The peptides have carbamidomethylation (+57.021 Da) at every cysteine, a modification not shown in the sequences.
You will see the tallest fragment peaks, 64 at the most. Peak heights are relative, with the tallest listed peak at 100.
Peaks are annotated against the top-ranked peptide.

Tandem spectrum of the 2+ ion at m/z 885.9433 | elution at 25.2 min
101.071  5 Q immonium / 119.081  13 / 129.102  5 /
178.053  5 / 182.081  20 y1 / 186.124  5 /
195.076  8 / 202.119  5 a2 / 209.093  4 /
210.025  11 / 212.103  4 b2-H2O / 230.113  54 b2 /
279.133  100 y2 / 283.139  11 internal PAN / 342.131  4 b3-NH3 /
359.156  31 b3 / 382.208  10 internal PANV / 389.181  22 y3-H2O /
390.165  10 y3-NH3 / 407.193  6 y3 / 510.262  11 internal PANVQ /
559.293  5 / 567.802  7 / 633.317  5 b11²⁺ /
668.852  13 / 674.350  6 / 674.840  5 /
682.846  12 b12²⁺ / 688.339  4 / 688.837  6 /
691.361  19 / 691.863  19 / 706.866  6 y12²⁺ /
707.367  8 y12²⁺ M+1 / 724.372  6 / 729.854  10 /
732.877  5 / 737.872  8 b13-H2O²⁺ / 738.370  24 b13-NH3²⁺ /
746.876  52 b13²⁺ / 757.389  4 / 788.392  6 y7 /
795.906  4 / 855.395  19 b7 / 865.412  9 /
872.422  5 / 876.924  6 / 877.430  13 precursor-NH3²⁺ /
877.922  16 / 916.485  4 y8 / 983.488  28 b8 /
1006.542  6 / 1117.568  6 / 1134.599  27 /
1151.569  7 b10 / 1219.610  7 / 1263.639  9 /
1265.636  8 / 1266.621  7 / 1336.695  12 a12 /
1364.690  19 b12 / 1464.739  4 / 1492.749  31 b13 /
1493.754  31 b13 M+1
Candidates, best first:
1. TQEPQRDKPANVQPY (99%)
Mods: none
Share of listed intensity explained: 68%
Backbone bonds with an ion: 9 of 14
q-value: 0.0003
Protein match: Cytoplasmic FMR1-interacting protein 2 (CYFIP2, Q96F07)
Position in protein: 896-910
Protein's organism: Homo sapiens
Observed mass: 1769.872 Da
Residues the ladder does not order: T1-Q2, P4-D7, P9-A10

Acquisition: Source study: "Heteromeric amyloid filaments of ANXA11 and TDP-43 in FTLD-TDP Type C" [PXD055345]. Organism: Homo sapiens. The sample: material: prefrontal cortex, sarkosyl-insoluble filament extract; clinical group: FTLD-TDP type C; extract: sarkosyl-insoluble, chymotrypsin digest; fraction: 1. Peptides were produced with chymotrypsin as the protease. MS2 spectra: HCD, acquired on Q Exactive Plus.